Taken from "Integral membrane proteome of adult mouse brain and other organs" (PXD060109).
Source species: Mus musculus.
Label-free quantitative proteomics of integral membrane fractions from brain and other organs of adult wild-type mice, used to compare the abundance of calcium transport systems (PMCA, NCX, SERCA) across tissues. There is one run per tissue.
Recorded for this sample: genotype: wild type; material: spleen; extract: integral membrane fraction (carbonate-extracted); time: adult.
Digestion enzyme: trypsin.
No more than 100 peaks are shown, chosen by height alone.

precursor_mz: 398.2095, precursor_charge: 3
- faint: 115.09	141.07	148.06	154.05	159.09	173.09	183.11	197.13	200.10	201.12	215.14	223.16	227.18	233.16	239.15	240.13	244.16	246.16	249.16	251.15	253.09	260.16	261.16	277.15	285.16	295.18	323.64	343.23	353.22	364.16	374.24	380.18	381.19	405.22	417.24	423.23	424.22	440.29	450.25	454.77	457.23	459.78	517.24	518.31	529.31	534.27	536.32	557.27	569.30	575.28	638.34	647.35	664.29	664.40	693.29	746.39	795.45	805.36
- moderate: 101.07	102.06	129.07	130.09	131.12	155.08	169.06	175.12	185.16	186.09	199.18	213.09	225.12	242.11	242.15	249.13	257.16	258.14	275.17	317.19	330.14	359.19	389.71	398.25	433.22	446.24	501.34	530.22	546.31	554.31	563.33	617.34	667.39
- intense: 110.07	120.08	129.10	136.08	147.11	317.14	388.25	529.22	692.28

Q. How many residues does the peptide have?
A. Number of residues: 9.

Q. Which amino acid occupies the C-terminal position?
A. K = lysine.

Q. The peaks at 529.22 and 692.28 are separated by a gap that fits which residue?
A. Subtraction gives 163.06, which matches the residue mass of tyrosine (Y) (163.06).

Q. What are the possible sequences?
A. RC(cam)PDYIIQK (confidence 99%)

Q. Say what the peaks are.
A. 147.11: y1 +K | 275.17: y2 +Q | 388.25: y3 +I | 501.34: y4 +I | 664.40: y5 +Y | 317.14: b2 +RC(cam) | 529.22: b4 +PD | 692.28: b5 +Y | 805.36: b6 +I | 129.10: y1-H2O | 130.09: y1-NH3 | 257.16: y2-H2O | 258.14: y2-NH3 | 664.29: a5 | 101.07: imm Q | 136.08: imm Y | 530.22: b4 13C | 693.29: b5 13C

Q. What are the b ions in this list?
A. b2, b4, b5 and b6.

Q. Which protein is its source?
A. Receptor-type tyrosine-protein phosphatase C (Ptprc, P06800), residues 777 to 785; it is shared, with other genes numbering 1.

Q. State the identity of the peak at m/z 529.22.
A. m/z: 529.22 | Ion: b4 | Description: the first 4 residues (RCPD), charge 1+